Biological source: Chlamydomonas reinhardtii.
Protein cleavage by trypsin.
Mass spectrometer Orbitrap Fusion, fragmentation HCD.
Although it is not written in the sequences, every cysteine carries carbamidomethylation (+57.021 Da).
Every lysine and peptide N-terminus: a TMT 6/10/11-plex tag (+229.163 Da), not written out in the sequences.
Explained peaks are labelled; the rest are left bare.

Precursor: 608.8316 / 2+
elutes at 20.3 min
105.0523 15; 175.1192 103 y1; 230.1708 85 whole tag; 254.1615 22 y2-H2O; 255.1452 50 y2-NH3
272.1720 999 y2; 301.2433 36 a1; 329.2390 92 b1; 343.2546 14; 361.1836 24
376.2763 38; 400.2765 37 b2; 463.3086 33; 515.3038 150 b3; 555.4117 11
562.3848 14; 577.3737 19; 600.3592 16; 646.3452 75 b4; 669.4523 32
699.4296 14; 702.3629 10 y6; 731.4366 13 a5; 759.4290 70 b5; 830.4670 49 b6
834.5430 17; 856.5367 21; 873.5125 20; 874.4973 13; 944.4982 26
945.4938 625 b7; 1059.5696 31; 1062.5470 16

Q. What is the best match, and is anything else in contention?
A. VADMLADPR
Confidence in the match: high